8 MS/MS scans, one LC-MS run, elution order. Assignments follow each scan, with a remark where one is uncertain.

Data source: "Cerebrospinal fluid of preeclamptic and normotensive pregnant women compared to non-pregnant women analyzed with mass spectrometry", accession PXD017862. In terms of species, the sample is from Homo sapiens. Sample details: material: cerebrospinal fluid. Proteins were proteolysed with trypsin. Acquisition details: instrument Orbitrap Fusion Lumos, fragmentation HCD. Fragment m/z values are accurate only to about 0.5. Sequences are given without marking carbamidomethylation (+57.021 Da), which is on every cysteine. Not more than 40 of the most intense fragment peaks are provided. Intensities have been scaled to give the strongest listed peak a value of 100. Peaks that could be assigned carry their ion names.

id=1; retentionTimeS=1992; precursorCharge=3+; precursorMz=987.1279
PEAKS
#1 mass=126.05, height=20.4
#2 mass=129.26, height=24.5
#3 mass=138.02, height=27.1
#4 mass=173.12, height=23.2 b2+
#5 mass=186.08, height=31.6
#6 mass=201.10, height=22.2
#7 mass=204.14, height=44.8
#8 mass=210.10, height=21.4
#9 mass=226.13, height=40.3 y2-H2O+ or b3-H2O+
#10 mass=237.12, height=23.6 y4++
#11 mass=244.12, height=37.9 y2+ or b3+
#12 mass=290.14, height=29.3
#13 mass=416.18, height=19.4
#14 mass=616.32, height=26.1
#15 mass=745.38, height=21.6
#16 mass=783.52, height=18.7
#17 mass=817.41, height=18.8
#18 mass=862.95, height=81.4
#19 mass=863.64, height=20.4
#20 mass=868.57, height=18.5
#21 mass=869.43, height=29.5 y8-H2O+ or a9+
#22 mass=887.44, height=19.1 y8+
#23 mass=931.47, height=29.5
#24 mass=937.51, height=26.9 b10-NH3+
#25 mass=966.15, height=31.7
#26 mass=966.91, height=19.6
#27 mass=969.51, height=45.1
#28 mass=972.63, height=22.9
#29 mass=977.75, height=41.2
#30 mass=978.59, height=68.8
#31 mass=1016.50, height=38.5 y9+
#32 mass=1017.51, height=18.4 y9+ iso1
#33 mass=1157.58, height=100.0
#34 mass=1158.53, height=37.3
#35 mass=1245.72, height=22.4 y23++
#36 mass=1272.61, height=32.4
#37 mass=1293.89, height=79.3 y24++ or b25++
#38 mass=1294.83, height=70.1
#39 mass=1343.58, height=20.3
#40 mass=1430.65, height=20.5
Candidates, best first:
1. ATAQPPTETGESSQ(deam)AEENIEAVDETKPK with an M+1 precursor (prob. 0.65)
2. ATAQ(deam)PPTETGESSQAEENIEAVDETKPK with an M+1 precursor (prob. 0.25)

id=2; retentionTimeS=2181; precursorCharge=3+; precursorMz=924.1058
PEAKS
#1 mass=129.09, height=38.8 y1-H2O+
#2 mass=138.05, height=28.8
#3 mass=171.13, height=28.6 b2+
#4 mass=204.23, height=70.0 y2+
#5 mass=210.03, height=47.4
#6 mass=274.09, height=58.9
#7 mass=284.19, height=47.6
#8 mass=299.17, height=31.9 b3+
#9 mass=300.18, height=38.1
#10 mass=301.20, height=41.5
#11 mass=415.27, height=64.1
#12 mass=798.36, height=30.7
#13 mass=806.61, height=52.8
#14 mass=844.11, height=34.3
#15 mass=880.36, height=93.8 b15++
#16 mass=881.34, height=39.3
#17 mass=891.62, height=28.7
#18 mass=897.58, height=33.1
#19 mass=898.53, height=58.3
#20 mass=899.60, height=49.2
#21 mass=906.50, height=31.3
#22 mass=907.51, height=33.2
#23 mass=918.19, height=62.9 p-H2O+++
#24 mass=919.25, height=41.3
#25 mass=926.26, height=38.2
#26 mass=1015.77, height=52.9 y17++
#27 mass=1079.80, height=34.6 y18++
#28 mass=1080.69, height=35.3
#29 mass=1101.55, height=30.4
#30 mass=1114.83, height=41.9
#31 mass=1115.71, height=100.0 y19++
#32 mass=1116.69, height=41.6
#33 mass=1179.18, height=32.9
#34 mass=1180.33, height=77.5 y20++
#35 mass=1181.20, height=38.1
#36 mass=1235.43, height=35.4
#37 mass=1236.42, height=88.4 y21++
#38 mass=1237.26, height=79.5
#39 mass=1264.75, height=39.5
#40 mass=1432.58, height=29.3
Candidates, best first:
1. VAQLEAQCQ(deam)EPCKDTVQ(deam)IHDITGK (prob. 0.25)
2. VAQLEAQ(deam)CQEPCKDTVQ(deam)IHDITGK (prob. 0.20)
3. VAQLEAQ(deam)CQ(deam)EPCKDTVQIHDITGK (prob. 0.20)
4. VAQ(deam)LEAQCQEPCKDTVQ(deam)IHDITGK (prob. 0.10)

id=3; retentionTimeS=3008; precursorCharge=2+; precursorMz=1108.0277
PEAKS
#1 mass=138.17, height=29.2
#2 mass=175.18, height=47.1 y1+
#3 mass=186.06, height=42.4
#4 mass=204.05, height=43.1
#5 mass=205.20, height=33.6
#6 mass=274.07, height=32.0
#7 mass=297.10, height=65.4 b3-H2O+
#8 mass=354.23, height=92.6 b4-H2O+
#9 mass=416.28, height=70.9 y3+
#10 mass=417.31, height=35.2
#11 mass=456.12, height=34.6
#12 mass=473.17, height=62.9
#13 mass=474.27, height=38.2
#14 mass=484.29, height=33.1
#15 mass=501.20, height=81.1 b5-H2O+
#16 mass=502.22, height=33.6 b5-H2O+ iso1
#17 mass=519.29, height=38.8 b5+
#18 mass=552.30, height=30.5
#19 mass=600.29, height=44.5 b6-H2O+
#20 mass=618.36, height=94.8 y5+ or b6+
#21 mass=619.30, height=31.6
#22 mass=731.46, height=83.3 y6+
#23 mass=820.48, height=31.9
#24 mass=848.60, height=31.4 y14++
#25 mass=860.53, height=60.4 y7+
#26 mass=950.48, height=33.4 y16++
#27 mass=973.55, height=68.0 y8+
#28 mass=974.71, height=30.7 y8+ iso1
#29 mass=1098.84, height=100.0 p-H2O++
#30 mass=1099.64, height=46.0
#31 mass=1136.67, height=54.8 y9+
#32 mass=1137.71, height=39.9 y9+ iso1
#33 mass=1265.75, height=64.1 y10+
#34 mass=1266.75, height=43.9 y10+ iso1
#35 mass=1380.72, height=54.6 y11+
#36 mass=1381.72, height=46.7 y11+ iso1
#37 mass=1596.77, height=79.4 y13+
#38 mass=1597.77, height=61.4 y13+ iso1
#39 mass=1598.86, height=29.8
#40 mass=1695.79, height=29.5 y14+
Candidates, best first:
1. EGQGFVSEDEYLEISDIKR with an M+1 precursor (prob. 0.90)
Bonds covered: 11 of 18

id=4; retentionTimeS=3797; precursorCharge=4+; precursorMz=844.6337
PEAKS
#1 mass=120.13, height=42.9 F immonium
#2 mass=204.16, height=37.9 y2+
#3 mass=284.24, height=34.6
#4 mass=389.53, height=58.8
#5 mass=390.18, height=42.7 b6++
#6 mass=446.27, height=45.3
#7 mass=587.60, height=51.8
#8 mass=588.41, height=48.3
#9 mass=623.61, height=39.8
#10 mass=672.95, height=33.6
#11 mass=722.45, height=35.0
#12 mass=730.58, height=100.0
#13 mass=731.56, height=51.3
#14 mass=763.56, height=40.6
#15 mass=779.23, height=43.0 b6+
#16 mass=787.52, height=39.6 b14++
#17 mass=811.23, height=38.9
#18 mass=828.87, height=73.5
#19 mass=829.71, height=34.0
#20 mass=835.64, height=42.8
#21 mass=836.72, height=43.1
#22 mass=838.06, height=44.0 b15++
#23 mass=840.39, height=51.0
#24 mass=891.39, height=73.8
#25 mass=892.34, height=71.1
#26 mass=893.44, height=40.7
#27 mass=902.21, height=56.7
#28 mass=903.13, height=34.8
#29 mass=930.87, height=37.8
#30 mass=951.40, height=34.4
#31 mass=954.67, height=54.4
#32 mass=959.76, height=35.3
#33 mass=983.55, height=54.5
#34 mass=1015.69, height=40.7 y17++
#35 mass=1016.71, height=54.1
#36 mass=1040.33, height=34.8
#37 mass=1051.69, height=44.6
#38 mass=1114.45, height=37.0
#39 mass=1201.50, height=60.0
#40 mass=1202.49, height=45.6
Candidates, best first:
1. DHNCHN(deam)LPEGVADLTQIDVNVQDHFWDGK with an M+1 precursor (prob. 0.50)
2. DHNCHNLPEGVADLTQIDVNVQ(deam)DHFWDGK with an M+1 precursor (prob. 0.10)
3. DHNCHN(deam)LPEGVADLTQ(deam)IDVNVQDHFWDGK (prob. 0.05)
4. DHNCHN(deam)LPEGVADLTQIDVNVQ(deam)DHFWDGK (prob. 0.05)

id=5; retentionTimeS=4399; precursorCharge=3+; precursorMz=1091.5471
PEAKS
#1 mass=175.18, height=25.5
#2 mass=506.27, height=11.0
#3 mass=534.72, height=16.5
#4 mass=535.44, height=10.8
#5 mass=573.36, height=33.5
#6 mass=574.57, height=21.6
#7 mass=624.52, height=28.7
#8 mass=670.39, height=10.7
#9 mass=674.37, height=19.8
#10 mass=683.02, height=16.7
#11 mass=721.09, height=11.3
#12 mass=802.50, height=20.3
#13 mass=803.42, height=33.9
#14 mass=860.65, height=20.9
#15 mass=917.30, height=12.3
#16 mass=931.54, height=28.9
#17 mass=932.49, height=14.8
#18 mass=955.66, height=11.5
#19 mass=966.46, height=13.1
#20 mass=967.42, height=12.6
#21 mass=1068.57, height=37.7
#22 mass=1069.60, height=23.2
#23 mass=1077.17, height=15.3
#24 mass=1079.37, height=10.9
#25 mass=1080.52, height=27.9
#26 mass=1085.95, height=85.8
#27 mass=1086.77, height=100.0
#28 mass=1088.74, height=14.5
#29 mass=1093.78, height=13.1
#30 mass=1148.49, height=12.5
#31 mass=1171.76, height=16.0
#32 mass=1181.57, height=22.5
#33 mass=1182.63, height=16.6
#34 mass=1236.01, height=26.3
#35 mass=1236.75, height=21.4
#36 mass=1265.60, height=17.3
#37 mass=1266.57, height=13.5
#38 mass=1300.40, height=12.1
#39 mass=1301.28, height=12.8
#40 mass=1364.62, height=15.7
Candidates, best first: no reliable match

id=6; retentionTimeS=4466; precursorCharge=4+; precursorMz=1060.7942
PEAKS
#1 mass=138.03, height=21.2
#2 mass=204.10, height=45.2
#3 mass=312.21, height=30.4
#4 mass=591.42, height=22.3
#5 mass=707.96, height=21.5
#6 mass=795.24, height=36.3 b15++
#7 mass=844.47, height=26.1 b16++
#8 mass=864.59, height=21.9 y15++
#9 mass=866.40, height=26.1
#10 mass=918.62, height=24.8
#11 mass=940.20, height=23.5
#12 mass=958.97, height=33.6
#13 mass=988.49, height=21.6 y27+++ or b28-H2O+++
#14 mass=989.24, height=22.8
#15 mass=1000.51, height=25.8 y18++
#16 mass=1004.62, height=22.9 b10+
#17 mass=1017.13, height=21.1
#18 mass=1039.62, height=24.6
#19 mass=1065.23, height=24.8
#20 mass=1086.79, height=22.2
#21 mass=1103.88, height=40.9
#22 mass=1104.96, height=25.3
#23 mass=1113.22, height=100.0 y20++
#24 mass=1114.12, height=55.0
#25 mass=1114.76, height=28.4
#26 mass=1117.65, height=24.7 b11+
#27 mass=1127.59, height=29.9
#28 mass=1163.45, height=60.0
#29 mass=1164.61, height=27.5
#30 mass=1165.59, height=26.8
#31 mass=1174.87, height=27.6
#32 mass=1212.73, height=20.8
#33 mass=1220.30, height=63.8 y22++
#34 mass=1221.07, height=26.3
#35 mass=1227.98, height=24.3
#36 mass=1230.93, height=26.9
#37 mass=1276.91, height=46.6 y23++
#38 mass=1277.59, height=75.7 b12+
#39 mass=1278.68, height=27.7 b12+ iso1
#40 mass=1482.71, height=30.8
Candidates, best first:
1. GPDGELHANLLCPVDVLDVPEGTLPDKQSTEQAIQLLEK with an M+1 precursor (prob. 0.60)

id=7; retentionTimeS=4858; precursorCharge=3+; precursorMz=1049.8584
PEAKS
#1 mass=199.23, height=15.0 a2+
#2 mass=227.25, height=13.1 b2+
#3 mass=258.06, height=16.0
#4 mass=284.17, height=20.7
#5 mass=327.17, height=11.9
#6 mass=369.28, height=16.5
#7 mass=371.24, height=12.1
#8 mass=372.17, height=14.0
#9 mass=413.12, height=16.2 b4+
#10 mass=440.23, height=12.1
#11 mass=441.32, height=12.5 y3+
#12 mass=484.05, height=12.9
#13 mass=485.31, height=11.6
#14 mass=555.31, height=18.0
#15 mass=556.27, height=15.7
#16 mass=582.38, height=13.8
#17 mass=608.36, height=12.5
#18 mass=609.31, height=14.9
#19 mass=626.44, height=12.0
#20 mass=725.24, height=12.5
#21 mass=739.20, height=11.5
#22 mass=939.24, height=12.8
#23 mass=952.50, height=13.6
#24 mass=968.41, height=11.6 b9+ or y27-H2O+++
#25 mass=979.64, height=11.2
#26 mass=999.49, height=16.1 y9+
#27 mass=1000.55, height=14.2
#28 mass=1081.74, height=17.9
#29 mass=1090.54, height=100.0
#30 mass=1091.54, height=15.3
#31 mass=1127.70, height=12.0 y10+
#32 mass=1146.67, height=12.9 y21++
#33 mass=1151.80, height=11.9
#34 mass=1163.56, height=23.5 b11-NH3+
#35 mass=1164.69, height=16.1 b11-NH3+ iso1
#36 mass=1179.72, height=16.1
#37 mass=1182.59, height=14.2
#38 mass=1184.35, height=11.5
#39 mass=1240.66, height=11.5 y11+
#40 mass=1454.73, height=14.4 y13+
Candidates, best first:
1. LIADAWNAIPDNLDAVVDLQGGGHSYFFK with an M+1 precursor (prob. 0.60)
2. LIADAWNAIPDN(deam)LDAVVDLQGGGHSYFFK (prob. 0.25)

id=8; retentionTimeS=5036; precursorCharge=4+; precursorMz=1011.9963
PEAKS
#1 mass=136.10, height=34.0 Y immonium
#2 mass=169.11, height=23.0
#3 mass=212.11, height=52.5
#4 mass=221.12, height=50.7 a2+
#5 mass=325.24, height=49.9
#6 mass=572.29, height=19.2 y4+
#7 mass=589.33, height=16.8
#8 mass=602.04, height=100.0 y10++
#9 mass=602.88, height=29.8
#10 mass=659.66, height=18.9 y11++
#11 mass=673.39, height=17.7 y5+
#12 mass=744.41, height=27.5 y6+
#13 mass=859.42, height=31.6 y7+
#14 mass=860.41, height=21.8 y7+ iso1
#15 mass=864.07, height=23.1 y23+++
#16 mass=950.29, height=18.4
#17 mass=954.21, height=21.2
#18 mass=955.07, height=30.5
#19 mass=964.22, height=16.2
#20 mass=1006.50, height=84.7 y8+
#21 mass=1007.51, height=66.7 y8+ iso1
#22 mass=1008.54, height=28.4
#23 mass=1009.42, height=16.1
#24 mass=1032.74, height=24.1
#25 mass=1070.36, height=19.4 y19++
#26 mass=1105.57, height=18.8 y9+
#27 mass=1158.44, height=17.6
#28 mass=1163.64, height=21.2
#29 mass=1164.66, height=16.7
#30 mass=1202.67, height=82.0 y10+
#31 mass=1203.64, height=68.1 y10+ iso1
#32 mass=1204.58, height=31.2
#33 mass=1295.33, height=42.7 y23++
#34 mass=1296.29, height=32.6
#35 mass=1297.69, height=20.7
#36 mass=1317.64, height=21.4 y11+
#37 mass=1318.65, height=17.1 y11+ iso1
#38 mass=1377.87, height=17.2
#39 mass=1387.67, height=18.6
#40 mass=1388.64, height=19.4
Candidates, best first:
1. TFPNLYTLATGLYPESHGIVGNSMYDPVFDATFHLR with an M+1 precursor (prob. 0.75)
2. TFPNLYTLATGLYPESHGIVGN(deam)SMYDPVFDATFHLR (prob. 0.05)